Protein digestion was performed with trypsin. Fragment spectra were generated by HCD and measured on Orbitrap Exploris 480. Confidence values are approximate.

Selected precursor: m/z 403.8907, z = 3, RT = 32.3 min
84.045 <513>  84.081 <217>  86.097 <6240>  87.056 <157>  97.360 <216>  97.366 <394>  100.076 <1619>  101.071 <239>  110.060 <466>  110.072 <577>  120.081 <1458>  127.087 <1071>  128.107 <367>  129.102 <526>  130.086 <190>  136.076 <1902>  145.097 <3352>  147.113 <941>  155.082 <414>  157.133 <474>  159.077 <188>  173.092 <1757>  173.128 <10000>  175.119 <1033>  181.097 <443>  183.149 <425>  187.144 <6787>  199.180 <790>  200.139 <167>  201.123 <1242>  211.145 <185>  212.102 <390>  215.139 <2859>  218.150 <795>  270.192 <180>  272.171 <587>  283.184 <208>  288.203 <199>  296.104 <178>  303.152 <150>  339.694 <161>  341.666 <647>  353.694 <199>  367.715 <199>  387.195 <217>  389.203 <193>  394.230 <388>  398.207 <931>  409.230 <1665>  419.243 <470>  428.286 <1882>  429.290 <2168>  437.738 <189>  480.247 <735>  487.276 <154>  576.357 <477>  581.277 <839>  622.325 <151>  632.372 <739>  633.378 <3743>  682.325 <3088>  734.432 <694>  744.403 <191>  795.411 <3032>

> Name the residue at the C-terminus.
The residue is arginine (R).

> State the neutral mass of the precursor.
The calculation (m/z − 1.00728) × 3 returns 1208.650 Da.

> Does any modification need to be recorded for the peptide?
No.

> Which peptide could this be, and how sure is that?
SITIITGDHPR
How sure: 0.99

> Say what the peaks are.
mz,ion
175.119,y1 +R
272.171,y2 +P
409.230,y3 +H
581.277,y5 +GD
682.325,y6 +T
341.666,y6 2+
795.411,y7 +I
398.207,y7 2+
201.123,b2 +SI
389.203,y7-H2O 2+
173.128,a2
159.077,TG internal
187.144,IT-CO internal
215.139,IT internal
86.097,immonium L/I
110.072,immonium H

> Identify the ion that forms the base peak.
What appears at m/z 173.128 is a2, namely the first 2 residues (SI), charge 1+, minus CO.

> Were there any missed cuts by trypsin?
Count: 0.